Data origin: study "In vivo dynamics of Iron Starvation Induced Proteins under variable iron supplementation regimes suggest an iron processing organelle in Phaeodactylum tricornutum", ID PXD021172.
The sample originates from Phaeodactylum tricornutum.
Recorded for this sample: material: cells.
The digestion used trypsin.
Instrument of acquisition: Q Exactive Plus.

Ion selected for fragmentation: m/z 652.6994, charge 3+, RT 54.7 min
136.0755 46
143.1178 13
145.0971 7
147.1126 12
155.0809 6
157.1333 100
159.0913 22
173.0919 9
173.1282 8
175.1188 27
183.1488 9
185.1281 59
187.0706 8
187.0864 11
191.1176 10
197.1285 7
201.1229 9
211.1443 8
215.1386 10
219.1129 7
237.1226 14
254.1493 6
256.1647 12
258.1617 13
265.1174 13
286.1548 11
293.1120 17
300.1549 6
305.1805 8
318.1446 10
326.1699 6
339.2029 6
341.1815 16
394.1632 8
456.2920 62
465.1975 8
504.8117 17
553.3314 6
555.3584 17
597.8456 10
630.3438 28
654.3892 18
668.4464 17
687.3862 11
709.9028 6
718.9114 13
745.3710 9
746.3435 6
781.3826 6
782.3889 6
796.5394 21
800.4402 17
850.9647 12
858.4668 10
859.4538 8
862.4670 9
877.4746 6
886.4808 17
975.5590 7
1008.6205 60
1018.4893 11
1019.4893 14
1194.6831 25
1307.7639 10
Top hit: ALATYELGEPDKLVPIAR 99%
Elemental formula: C89H146N22O27; Monoisotopic mass: 1955.0728 Da; Error: +1.8 ppm; Explained intensity: 72%; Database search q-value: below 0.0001; Protein's organism: Phaeodactylum tricornutum; Observed mass: 1955.076 Da
Peak assignments:
m/z 136.0755: imm(Y)
m/z 145.0971: AT-CO internal
m/z 155.0809: AT-H2O internal
m/z 157.1333: a(2)
m/z 173.0919: AT internal
m/z 175.1188: y(1)
m/z 183.1488: PI-CO internal
m/z 185.1281: b(2)
m/z 187.0706: GE internal
m/z 197.1285: VP internal
m/z 211.1443: PI internal
m/z 237.1226: TY-CO internal
m/z 256.1647: b(3)
m/z 265.1174: TY internal
m/z 293.1120: YE internal
m/z 300.1549: ELG internal
m/z 339.2029: b(4)-H2O
m/z 341.1815: PDK internal
m/z 394.1632: TYE internal
m/z 456.2920: y(4)
m/z 465.1975: ATYE internal
m/z 504.8117: y(9)^2
m/z 553.3314: PDKLV internal
m/z 555.3584: y(5)
m/z 597.8456: y(11)^2
m/z 654.3892: y(12)^2
m/z 668.4464: y(6)
m/z 709.9028: y(13)-H2O^2
m/z 718.9114: y(13)^2
m/z 796.5394: y(7)
m/z 800.4402: y(14)^2
m/z 850.9647: y(15)^2
m/z 877.4746: y(16)-H2O^2
m/z 886.4808: y(16)^2
m/z 1008.6205: y(9)
m/z 1194.6831: y(11)
m/z 1307.7639: y(12)
Looks chimeric with: VWC(cam)LDPIDGTK, charge 2, m/z 652.32; its peaks: y(1) 147.1126, b(2) 286.1548, y(3) 305.1805, y(6) 630.3438, y(7) 745.3710, y(9) 1018.4893